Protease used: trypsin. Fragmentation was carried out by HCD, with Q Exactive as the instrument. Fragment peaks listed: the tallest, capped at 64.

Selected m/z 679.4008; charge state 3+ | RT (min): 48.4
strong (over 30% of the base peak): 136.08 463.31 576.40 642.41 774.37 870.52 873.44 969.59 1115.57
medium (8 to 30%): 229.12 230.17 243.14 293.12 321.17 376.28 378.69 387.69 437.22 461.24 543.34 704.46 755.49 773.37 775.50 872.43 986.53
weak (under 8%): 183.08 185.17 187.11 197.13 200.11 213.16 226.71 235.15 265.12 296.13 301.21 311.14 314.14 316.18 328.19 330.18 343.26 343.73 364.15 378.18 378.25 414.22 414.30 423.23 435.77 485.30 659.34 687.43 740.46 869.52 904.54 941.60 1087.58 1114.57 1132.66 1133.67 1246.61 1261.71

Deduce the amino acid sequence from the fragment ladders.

The precursor ion (m/z 679.4008, charge 3+) has a neutral mass of 2035.181 Da.

y-ion ladder, read starting at the C-terminus, from H2O plus a proton (19.018):
y1 376.28: +357.26 = K(+229.16)
y2 463.31: +87.03 = S
y3 576.40: +113.09 = L/I
y4 704.46: +128.06 = Q
y5 775.50: +71.04 = A
y6 904.54: +129.04 = E
The last y ion falls 1131.65 short of MH+, which corresponds to an unassigned stretch

b-ion series, N-terminus onward, starting at 1.007 (a proton):
b1 343.26: +342.25 = L/I with the terminal +229.16
b2 414.30: +71.04 = A
b3 543.34: +129.04 = E
b4 642.41: +99.07 = V
b5 755.49: +113.08 = L/I
b6 870.52: +115.03 = D
b7 969.59: +99.07 = V
b8 1132.66: +163.07 = Y
b9 1261.71: +129.05 = E

Match: (+229.16)-LAEVLDVYEAQLSK(+229.16), calculated mass 2035.161 Da. The masses do not tell L from I, so that choice is not read from the ladders.

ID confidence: 99%
Ions assigned: [(136.08, "immonium Y"), (185.17, "int VL-CO"), (200.11, "int AQ"), (213.16, "int VL"), (229.12, "int EV"), (230.17, "cleaved tag"), (265.12, "int YE-CO"), (293.12, "int YE"), (328.19, "int VLD"), (343.26, "b(1)"), (343.73, "y(4)-H2O^2"), (364.15, "int YEA"), (376.28, "y(1)"), (414.30, "b(2)"), (463.31, "y(2)"), (543.34, "b(3)"), (576.40, "y(3)"), (642.41, "b(4)"), (687.43, "y(4)-NH3"), (704.46, "y(4)"), (755.49, "b(5)"), (775.50, "y(5)"), (870.52, "b(6)"), (904.54, "y(6)"), (941.60, "a(7)"), (969.59, "b(7)"), (1132.66, "b(8)"), (1133.67, "b(8) iso1"), (1261.71, "b(9)")]